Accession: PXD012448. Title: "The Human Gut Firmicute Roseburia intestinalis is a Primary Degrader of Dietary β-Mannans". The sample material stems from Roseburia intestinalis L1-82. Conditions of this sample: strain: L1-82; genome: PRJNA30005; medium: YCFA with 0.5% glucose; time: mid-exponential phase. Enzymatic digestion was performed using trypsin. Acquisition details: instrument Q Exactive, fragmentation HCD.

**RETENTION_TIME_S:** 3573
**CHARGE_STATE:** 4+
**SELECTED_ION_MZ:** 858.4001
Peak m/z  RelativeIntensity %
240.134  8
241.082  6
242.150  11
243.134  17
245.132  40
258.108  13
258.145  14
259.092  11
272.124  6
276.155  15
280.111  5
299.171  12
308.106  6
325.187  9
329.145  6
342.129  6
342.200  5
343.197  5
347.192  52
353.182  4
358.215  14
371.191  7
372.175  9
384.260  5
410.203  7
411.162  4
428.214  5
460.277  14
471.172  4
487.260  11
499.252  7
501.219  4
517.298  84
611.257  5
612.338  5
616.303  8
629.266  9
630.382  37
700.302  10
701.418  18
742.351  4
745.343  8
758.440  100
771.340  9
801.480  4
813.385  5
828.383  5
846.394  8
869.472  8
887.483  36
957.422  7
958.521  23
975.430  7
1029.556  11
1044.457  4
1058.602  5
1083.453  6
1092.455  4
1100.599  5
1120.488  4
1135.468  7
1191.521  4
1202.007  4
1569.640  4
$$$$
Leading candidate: MLLEEETEC[Carbamidomethyl]FC[Carbamidomethyl]FLAGHESFAAAEGAIGIAEK, probability 0.99
Modified residues: carbamidomethylation on C9 and carbamidomethylation on C11
Elemental formula: C150H228N36O50S3
Calculated monoisotopic mass: 3429.5567 Da
Error: +4.2 ppm
Explained intensity: 82%
Bond coverage: 20 of 30
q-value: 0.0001
Organism: Roseburia intestinalis
Precursor neutral mass: 3429.571 Da
Identified fragments:
- EE-H2O internal, 241.082
- LAG internal, 242.150
- LE internal, 243.134
- b2, 245.132
- AEG internal, 258.108
- y2-H2O, 258.145
- EE internal, 259.092
- AAE internal, 272.124
- y2, 276.155
- C[Carbamidomethyl]F-CO internal, 280.111
- GAIG internal, 299.171
- C[Carbamidomethyl]F internal, 308.106
- AAEG internal, 329.145
- y3, 347.192
- b3, 358.215
- EGAI internal, 371.191
- LEE internal, 372.175
- GHES internal, 411.162
- y4, 460.277
- b4, 487.260
- LEEE internal, 501.219
- y5, 517.298
- b5, 616.303
- y6, 630.382
- y7, 701.418
- b6, 745.343
- y8, 758.440
- b7-H2O, 828.383
- b7, 846.394
- y9-H2O, 869.472
- y9, 887.483
- b8-H2O, 957.422
- y10, 958.521
- b8, 975.430
- y11, 1029.556
- b18-H2O++, 1083.453
- b18++, 1092.455
- y12, 1100.599
- b9, 1135.468